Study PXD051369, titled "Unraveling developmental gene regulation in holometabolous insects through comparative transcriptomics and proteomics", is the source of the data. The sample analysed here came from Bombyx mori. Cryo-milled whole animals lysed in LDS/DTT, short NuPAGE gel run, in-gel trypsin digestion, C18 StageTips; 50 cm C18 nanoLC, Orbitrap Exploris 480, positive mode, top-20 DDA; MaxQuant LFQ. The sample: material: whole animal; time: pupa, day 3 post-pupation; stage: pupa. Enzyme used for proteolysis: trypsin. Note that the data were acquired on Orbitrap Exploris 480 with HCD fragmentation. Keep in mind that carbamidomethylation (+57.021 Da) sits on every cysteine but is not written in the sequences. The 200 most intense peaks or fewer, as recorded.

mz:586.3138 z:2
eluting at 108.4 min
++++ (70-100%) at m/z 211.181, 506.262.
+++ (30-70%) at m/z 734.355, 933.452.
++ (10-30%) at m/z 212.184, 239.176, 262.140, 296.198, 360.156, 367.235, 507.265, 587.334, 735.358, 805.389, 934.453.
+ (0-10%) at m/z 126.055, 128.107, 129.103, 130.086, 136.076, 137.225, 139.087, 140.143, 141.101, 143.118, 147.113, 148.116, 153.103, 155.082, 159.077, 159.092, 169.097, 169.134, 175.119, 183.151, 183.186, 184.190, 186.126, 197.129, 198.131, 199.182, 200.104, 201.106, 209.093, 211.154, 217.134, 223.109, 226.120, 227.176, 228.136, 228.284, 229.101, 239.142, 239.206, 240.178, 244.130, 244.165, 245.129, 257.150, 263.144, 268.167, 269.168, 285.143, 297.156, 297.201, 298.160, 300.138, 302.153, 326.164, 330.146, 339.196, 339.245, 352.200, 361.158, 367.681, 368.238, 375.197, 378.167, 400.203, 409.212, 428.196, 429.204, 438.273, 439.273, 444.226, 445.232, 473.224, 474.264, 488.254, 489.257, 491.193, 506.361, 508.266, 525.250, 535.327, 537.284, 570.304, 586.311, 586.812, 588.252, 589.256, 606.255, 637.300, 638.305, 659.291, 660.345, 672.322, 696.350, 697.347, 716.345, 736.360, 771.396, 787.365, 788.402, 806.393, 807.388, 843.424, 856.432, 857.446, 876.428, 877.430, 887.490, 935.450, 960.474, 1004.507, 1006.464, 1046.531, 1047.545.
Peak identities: 211.181 -> a_2; 506.262 -> y_4; 933.452 -> y_9; 734.355 -> y_6; 296.198 -> b_3; 239.176 -> b_2; 934.453 -> y_9 iso1; 507.265 -> y_4 iso1; 360.156 -> internal PFD; 735.358 -> y_6 iso1; 367.235 -> b_4; 262.140 -> y_2; 212.184 -> a_2 iso1; 805.389 -> y_7; 147.113 -> y_1; 488.254 -> y_4-H2O; 935.450 -> y_9 iso2; 588.252 -> internal PMPFD; 129.103 -> y_1-H2O; 229.101 -> internal PM; 409.212 -> y_3; 438.273 -> b_5; 217.134 -> internal PF-CO; 806.393 -> y_7 iso1; 637.300 -> y_5; 245.129 -> internal PF; 240.178 -> b_2 iso1; 297.156 -> internal GAAP; 297.201 -> b_3 iso1; 586.311 -> precursor++; 130.086 -> y_1-NH3; 361.158 -> internal PFD iso1; 876.428 -> y_8; 368.238 -> b_4 iso1; 736.360 -> y_6 iso2; 201.106 -> internal PM-CO; 169.097 -> internal AP; 473.224 -> internal PMPF; 877.430 -> y_8 iso1; 638.305 -> y_5 iso1; 244.130 -> y_2-H2O; 1046.531 -> y_10; 508.266 -> y_4 iso2; 716.345 -> y_6-H2O; 589.256 -> internal PMPFD iso1; 367.681 -> y_6++; 200.104 -> internal GAA; 489.257 -> y_4-H2O iso1; 263.144 -> y_2 iso1; 491.193 -> internal MPFD; 148.116 -> y_1 iso1; 586.812 -> precursor++ iso1; 141.101 -> internal AP-CO; 439.273 -> b_5 iso1; 535.327 -> b_6; 298.160 -> internal GAAP iso1; 300.138 -> internal APM
Sequence: (+26)-VLGAAPMPFDK (0.90)
Mods: an acetaldehyde adduct on the N-terminus; Monoisotopic mass: 1170.6107 Da; Error: +2.0 ppm; Cleavages seen: 10 of 10; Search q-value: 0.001; Order not fixed by the main ion series: none